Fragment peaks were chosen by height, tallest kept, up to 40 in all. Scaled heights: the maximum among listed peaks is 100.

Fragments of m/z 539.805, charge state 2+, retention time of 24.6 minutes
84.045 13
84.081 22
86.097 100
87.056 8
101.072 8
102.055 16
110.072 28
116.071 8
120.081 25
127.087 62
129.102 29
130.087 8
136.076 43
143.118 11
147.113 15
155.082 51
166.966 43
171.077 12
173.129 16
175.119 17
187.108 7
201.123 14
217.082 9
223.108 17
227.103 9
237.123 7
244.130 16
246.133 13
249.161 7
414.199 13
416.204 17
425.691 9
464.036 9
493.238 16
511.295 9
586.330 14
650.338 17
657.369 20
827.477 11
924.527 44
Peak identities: immonium L/I at 86.097, a2 at 127.087, b2 at 155.082, P[Oxidation]G internal at 171.077, y1 at 175.119, y11^2 at 511.295, y6 at 586.330, y7 at 657.369, y9 at 827.477, y10 at 924.527
ID: GPPGLAGAP[Oxidation]GLR
Estimated probability: 0.70
Close rivals: another sequence or form (0.30)

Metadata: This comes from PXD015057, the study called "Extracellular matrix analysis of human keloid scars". Taxonomy: Homo sapiens. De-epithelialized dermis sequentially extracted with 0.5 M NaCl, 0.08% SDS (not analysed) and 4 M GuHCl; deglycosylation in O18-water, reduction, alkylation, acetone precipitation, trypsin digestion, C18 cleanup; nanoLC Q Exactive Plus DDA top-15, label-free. Sample conditions: material: dermis (de-epithelialized skin); extract: 0.5 M sodium chloride (loosely bound ECM fraction). The protease here was trypsin.